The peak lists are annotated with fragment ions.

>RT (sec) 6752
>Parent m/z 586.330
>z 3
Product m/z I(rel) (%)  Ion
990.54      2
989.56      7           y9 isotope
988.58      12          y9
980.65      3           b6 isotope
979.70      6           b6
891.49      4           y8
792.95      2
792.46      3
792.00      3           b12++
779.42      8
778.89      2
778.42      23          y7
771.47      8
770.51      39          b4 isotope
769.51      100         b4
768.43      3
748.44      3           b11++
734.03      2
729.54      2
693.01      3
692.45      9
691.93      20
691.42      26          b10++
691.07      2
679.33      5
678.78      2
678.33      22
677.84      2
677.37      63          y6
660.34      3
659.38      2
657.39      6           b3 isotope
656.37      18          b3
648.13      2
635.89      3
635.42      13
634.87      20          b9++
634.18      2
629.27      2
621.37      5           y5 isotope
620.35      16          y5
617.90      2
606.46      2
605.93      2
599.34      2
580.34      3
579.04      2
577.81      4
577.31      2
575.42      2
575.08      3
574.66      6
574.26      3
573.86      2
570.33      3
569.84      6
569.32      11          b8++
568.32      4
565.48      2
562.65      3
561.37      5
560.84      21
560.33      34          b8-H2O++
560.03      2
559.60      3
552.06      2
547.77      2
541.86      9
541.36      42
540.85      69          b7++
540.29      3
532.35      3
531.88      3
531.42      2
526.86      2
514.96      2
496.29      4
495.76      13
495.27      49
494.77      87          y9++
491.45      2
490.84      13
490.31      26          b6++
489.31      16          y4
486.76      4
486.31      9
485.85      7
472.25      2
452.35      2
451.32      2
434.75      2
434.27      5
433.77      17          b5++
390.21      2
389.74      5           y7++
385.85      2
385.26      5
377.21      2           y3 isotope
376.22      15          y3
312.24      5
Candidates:
1. (tmtpro)-FFGLPITGMLNSR, probability 99%
Monoisotopic mass: 1755.9667 Da | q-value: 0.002 | Measured neutral mass: 1755.968 Da | Order taken from the database: F1-G3

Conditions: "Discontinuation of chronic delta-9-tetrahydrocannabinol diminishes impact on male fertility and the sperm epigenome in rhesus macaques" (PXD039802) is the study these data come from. This one is from Macaca mulatta. Sample details: run type: fraction series; material: seminal fluid; mixed conditions: pre-THC, moderate THC, heavy THC and post-discontinuation samples plus pooled reference. Peptides were produced with trypsin as the protease. Spectra were acquired on Orbitrap Fusion. Fragment masses are of low resolution, good to about 0.5 m/z.